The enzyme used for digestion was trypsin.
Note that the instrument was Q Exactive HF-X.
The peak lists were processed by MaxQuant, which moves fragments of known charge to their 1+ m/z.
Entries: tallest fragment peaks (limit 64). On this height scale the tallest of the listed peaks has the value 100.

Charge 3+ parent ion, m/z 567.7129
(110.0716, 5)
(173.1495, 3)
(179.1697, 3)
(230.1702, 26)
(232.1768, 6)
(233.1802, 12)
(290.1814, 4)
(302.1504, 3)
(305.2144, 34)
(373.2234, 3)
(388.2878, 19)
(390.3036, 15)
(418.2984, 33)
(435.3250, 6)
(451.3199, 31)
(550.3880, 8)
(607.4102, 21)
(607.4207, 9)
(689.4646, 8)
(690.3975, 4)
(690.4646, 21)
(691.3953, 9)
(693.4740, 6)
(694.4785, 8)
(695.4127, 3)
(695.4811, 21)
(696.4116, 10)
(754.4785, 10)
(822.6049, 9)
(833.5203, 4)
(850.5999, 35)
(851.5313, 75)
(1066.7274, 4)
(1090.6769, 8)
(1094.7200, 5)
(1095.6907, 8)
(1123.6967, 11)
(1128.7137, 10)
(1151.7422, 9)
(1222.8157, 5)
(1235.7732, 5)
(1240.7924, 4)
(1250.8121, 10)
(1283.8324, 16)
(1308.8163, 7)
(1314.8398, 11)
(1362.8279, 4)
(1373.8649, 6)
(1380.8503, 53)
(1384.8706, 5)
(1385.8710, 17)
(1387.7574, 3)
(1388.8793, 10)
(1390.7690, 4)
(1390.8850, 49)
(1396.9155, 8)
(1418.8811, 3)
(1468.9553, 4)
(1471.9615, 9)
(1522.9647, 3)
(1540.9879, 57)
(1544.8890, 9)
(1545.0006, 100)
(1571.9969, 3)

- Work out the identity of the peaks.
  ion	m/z
y5	851.5313
b2	850.5999
whole tag	305.2144
b1	418.2984
y1	451.3199
y3	607.4102
y6	1283.8324
a1	390.3036
b6	1250.8121
y4	754.4785
a2	822.6049
b5	1151.7422
y2	550.3880
a6	1222.8157
b4	1094.7200
a4	1066.7274
internal PFG	302.1504

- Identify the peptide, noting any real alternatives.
  [TMTpro]-LK[TMTpro]PFGVK[TMTpro]
How sure: 99%

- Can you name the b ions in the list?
  b1, b2, b4, b5 and b6.